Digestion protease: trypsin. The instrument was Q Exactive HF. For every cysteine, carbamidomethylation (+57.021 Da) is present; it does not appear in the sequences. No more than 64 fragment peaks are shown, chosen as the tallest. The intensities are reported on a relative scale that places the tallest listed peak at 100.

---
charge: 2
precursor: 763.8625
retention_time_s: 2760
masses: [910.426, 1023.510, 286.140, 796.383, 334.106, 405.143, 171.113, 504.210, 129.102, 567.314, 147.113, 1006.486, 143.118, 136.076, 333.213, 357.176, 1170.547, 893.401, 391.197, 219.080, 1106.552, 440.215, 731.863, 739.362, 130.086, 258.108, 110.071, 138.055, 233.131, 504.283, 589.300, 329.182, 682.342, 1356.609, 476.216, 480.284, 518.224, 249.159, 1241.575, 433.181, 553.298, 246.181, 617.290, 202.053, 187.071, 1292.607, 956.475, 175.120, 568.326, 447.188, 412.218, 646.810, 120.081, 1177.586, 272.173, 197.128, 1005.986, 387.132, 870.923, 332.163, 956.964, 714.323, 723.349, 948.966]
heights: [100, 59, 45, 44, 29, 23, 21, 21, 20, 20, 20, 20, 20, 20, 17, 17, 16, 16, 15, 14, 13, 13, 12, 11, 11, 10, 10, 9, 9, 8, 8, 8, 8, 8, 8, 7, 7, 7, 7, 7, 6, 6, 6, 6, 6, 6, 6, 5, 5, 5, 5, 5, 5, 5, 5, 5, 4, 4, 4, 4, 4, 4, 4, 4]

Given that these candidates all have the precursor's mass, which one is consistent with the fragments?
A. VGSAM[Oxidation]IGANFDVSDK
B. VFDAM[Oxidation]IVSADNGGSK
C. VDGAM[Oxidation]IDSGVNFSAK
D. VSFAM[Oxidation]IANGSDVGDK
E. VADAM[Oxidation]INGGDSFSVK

Which one? E, VADAM[Oxidation]INGGDSFSVK.

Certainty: 0.99
Peak labels: 120.08: immonium F; 129.10: y1-H2O; 130.09: y1-NH3; 143.12: a2; 147.11: y1; 171.11: b2; 187.07: internal-AD; 219.08: internal-AM[Oxidation]; 246.18: y2; 258.11: internal-ADA; 286.14: b3; 329.18: a4; 332.16: internal-AM[Oxidation]I; 333.21: y3; 334.11: internal-DAM[Oxidation]; 357.18: b4; 405.14: internal-ADAM[Oxidation]; 440.22: b5-CH4SO; 447.19: internal-DAM[Oxidation]I; 476.22: a5; 480.28: y4; 504.21: b5; 553.30: b6-CH4SO; 567.31: y5; 589.30: a6; 617.29: b6; 682.34: y6; 714.32: y14++; 731.86: precursor-CH4SO++; 739.36: y7; 796.38: y8; 893.40: y9-NH3; 910.43: y9; 1006.49: y10-NH3; 1023.51: y10; 1106.55: y11-CH4SO; 1170.55: y11; 1177.59: y12-CH4SO; 1241.58: y12; 1292.61: y13-CH4SO; 1356.61: y13